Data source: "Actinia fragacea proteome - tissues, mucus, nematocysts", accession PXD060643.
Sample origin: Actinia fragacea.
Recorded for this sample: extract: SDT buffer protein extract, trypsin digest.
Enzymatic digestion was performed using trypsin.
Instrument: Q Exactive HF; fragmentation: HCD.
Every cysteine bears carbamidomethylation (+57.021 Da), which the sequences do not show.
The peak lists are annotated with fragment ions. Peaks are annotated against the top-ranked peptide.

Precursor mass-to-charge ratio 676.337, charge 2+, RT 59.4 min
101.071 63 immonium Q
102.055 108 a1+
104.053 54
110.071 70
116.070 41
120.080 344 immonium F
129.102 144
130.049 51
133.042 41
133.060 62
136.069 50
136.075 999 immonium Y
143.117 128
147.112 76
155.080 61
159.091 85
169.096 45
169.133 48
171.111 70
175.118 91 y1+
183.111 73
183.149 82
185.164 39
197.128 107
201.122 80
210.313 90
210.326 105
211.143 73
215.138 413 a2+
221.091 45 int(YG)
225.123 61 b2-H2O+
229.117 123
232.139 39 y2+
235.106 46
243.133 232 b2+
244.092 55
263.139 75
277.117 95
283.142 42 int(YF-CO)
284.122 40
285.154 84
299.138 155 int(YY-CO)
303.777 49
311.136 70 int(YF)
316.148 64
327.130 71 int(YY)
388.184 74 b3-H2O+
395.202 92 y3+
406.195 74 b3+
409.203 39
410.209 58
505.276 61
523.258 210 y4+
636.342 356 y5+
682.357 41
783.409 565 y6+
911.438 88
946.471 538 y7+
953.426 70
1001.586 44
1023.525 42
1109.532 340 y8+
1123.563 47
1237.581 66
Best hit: ELYYFIQYGR [secure]
Bond coverage: 8 of 9; Measured neutral mass: 1350.659 Da